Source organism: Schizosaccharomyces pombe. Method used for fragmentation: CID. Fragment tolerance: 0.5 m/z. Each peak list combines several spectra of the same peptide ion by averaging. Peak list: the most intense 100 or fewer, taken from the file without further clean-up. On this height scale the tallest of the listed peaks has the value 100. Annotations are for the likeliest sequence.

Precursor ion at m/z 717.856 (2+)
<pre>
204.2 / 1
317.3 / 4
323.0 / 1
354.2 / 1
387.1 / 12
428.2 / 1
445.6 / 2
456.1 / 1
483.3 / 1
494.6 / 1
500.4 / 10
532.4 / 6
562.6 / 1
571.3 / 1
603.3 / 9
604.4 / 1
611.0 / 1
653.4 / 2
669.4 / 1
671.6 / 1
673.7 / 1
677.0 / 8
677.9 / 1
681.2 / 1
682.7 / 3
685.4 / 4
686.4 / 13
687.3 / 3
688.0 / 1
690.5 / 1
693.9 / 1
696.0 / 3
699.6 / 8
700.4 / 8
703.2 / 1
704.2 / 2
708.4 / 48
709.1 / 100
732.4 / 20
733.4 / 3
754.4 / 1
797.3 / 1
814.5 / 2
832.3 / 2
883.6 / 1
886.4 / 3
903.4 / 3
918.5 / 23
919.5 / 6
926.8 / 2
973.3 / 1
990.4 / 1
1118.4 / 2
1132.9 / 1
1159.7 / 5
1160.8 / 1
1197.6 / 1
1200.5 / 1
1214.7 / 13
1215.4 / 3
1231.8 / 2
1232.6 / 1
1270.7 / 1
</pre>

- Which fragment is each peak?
  317.3 y3
387.1 b3-NH3
500.4 b4-NH3
532.4 y5
603.3 y6
604.4 y6 isotope
685.4 b5-H2O
686.4 b5-NH3
687.3 b5-NH3 isotope
709.1 precursor-H2O²⁺
732.4 y7
733.4 y7 isotope
814.5 b6-H2O
886.4 b7-NH3
903.4 b7
918.5 y8
919.5 y8 isotope
1118.4 b9
1159.7 y10
1160.8 y10 isotope
1214.7 b10-NH3

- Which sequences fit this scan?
  QM(ox)QLWEASQIGK
Est. probability: 99%